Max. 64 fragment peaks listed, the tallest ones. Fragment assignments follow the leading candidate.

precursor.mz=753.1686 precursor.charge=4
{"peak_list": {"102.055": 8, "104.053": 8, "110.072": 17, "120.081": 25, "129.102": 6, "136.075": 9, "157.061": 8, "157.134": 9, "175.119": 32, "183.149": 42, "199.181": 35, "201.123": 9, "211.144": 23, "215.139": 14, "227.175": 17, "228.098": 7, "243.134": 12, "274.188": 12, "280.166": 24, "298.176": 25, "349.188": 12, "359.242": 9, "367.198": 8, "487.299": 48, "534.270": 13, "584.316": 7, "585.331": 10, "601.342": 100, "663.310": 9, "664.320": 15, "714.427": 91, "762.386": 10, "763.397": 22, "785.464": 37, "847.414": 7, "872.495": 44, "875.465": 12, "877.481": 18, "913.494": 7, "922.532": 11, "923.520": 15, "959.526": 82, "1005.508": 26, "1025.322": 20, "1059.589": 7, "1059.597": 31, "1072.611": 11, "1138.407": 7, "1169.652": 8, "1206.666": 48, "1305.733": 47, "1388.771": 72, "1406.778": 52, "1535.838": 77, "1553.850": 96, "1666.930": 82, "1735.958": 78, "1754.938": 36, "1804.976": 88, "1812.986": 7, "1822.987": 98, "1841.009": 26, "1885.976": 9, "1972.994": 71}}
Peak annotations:
175.12	y1
359.24	y3
487.30	y5
601.34	y6
714.43	y7
785.46	y8
872.50	y9
959.53	y10
1072.61	y11
585.33	y12^2+
227.18	b2
922.53	b8
1059.60	b9
1206.67	b10
1305.73	b11
1406.78	b12
1553.85	b13
1666.93	b14
877.48	b15^2+
1841.01	b16
584.32	y6-17
1388.77	b12-18
1535.84	b13-18
1735.96	b15-18
1822.99	b16-18
199.18	a2
183.15	int(PL-28)
201.12	int(VT)
211.14	int(PL)
215.14	int(EI-28)
243.13	int(EI)
280.17	int(SPL-18)
298.18	int(SPL)
102.06	imm E
110.07	imm H
120.08	imm F
Assignment: LIRPEEIAHFVTFLSSPLSSAINGAALR (prob. 0.99)
Chemical formula: C137H221N37O39
Precursor mass error: +0.2 ppm
Share of listed intensity explained: 76%
Protein match: Uncharacterized oxidoreductase YvaG (yvaG, O32229)
Location: 227-254
Stretches of unproven order: R3-A8, G24-A25, A26-L27

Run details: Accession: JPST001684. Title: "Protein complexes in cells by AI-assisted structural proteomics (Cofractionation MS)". Species of origin: Bacillus subtilis subsp. subtilis str. 168. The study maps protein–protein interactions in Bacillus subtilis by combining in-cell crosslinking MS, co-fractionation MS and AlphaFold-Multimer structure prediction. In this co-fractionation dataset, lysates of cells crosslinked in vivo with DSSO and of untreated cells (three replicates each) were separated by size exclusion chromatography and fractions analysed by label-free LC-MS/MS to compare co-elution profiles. Recorded for this sample: strain: 168. Protease: trypsin. The measurements were made on Q Exactive.